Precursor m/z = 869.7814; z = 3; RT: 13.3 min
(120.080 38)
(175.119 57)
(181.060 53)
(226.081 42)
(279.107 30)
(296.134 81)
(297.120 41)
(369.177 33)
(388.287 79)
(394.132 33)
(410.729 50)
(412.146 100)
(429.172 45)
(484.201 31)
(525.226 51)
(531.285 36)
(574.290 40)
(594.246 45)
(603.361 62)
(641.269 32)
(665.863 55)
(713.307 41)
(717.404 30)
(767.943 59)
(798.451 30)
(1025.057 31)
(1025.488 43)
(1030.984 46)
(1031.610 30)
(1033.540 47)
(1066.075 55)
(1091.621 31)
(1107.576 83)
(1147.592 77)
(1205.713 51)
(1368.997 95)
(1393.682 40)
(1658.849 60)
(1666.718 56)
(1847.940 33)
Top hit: QNADISAMQDTINK[TMTpro]LENELR - fairly confident, 90%
Mods: a TMTpro tag on K14
Chemical formula: C102[13C]7H184N30[15N]2O39S
Calculated mass: 2606.3295 Da
Error: -2.7 ppm
Matched intensity: 35%
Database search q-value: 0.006
Taxon: Homo sapiens
Precursor neutral mass: 2606.322 Da
Fragment ions: 412.146 b4-NH3 | 296.134 b3-H2O | 1147.592 y17²⁺ | 603.361 y7²⁺ | 175.119 y1 | 1205.713 y7 | 525.226 b5-NH3 | 1033.540 y15²⁺ | 429.172 b4 | 226.081 b2-NH3 | 297.120 b3-NH3 | 531.285 y4

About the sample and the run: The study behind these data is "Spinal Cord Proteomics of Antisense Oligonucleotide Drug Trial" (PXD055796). Sampled organism(s): Homo sapiens. The protease used was trypsin. Which instrument and fragmentation? Orbitrap Astral and HCD.